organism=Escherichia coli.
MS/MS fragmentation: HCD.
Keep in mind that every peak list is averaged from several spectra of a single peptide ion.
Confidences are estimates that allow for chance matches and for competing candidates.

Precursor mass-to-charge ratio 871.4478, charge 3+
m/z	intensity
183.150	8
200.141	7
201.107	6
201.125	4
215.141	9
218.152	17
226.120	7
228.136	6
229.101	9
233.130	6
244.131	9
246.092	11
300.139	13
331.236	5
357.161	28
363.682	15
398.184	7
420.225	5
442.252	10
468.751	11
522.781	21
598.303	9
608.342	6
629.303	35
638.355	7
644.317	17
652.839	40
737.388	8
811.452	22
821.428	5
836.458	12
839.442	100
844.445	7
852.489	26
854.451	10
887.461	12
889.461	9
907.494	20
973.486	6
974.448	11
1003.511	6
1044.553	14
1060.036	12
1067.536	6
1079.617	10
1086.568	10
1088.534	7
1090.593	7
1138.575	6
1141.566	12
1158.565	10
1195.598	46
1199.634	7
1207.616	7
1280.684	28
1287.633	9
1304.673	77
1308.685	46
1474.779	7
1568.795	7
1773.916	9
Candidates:
  RGASAGEPIPMAGIPYHAVENYLAK (99%)
Mods: none; Bonds covered: 17 of 24; Source protein: DNA mismatch repair protein MutS (mutS, P23909); Residues: 58-82; Species: Escherichia coli; Residues whose order the peaks leave open: R1-E7, A24-K25
Identified fragments: 200.141 is y2-H2O, 201.107 is PM-CO internal, 201.125 is y2-NH3, 218.152 is y2, 229.101 is PM internal, 300.139 is PMA internal, 331.236 is y3, 357.161 is PMAG internal, 363.682 is b8^2, 398.184 is PYH internal, 420.225 is b9^2, 468.751 is b10^2, 522.781 is y9^2, 598.303 is b13^2, 608.342 is y5, 629.303 is b7, 652.839 is y11^2, 737.388 is y6, 811.452 is a9, 821.428 is b9-H2O, 836.458 is y7, 839.442 is b9, 887.461 is y16^2, 907.494 is y8, 1044.553 is y9, 1060.036 is b21^2, 1067.536 is b11, 1138.575 is b12, 1141.566 is b22^2, 1195.598 is b13, 1207.616 is y10, 1280.684 is a14, 1304.673 is y11, 1308.685 is b14, 1474.779 is y13, 1568.795 is b16, 1773.916 is y16